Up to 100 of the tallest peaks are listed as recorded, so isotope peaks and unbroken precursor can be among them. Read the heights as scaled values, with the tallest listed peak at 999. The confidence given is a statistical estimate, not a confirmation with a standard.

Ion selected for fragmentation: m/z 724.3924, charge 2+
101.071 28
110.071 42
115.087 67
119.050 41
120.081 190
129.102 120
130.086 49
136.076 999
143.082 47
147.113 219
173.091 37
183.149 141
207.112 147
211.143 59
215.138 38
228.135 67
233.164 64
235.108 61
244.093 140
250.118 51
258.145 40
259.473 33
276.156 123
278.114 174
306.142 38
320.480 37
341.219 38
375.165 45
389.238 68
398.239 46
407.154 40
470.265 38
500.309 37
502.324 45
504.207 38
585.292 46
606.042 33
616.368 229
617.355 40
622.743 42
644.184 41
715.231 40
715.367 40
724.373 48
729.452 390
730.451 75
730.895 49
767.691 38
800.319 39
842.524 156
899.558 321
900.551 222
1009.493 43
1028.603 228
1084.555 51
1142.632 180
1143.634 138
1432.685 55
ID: AAYNEGIINLLEK
Confidence: 99%
Modified residues: none; Calculated mass: 1446.7718 Da; Precursor mass error: -1.1 ppm; Share of listed intensity explained: 70%; Bond coverage: 10 of 12; Organism: Homo sapiens
Peak labels: 115.087 is a2, 129.102 is y1-H2O, 130.086 is y1-NH3, 136.076 is imm. Y, 143.082 is b2, 147.113 is y1, 207.112 is int. AY-CO, 228.135 is int. IN, 235.108 is int. AY, 244.093 is int. NE, 250.118 is int. YN-CO, 258.145 is y2-H2O, 276.156 is y2, 278.114 is int. YN, 306.142 is b3, 341.219 is int. IIN, 389.238 is y3, 398.239 is int. GIIN, 407.154 is int. YNE, 470.265 is int. NLLE, 502.324 is y4, 616.368 is y5, 729.452 is y6, 730.451 is y6 isotope, 899.558 is y8, 1028.603 is y9, 1142.632 is y10, 1143.634 is y10 isotope

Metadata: This sample is of Homo sapiens origin. Sample details: method: Q Exactive, LC-MS/MS. These are HCD spectra.